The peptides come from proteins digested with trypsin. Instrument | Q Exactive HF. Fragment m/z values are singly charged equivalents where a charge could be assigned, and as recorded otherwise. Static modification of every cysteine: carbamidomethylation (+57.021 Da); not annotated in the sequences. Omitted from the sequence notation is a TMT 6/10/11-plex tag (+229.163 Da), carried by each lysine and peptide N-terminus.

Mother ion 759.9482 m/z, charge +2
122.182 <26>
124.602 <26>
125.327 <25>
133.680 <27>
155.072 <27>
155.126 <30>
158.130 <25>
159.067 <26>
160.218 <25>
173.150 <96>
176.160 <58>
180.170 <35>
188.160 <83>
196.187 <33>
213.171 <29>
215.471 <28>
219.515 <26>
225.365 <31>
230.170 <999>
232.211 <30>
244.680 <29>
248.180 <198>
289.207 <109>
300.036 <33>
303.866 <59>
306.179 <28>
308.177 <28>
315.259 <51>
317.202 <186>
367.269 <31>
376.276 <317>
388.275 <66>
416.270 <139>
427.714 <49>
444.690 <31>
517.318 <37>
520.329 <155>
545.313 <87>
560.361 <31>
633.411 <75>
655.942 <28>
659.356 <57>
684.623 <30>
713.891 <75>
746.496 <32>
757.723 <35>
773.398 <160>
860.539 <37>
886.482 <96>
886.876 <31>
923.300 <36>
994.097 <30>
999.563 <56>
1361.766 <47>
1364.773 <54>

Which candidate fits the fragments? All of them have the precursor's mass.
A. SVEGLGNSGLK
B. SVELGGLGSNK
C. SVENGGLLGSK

Choice C (SVENGGLLGSK).

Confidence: high
Marked peaks: tag ion (230.170) | a1 (289.207) | b1 (317.202) | y1 (376.276) | a2 (388.275) | b2 (416.270) | a3 (517.318) | y3 (520.329) | b3 (545.313) | y4 (633.411) | b4 (659.356) | y5 (746.496) | b6 (773.398) | y7 (860.539) | b7 (886.482) | b8 (999.563)